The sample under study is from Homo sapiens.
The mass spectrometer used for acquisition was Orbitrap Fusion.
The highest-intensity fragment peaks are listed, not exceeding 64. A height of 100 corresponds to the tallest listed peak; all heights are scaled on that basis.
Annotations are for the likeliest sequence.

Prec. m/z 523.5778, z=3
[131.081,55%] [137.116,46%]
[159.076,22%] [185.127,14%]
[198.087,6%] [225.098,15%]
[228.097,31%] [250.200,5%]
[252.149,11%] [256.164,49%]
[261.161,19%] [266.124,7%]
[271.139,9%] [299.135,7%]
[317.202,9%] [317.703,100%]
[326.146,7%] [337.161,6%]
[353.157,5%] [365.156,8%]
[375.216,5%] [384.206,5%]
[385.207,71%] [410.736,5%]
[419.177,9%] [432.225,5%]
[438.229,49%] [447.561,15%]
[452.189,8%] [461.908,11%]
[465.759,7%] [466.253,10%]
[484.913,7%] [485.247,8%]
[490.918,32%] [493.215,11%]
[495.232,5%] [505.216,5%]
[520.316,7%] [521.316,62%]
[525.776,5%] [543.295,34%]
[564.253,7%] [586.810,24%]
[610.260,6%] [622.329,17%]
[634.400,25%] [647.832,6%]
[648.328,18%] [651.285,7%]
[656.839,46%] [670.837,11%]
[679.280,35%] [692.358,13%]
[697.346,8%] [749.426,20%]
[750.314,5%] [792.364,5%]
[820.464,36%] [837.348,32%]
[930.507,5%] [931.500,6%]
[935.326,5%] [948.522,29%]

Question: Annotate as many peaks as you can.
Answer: {"y1": 185.127, "y2": 256.164, "y3": 385.207, "y4": 521.316, "y4 2+": 261.161, "y5": 634.400, "y5 2+": 317.703, "y6": 749.426, "y6 2+": 375.216, "y7": 820.464, "y7 2+": 410.736, "y8": 948.522, "y9 2+": 543.295, "y10 2+": 586.810, "y11 2+": 622.329, "b2": 159.076, "b9": 935.326, "y8-H2O": 930.507, "y8-NH3": 931.500, "y8-H2O 2+": 465.759, "y8-NH3 2+": 466.253, "y12-H3PO4 2+": 656.839, "y13-H3PO4 2+": 692.358, "b3-H3PO4": 228.097, "b4-H3PO4": 299.135, "b7-H3PO4": 651.285, "b7-H3PO4 2+": 326.146, "b9-H3PO4": 837.348, "b9-H3PO4 2+": 419.177, "a2": 131.081, "p-H3PO4 3+": 490.918, "int(SH)": 225.098, "int(IK[Label:13C(6)15N(2)])": 250.200, "int(HQ)": 266.124, "int(HQA)": 337.161, "int(SHQ)": 353.157, "int(HQAD)": 452.189}

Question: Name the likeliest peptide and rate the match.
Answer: SAS[Phospho]ASHQADIK[Label:13C(6)15N(2)]EAR[Label:13C(6)15N(4)] - 99%

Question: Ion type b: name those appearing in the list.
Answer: b2 and b9.

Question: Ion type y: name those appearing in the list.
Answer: y1, y2, y3, y4, y5, y6, y7, y8, y9, y10 and y11.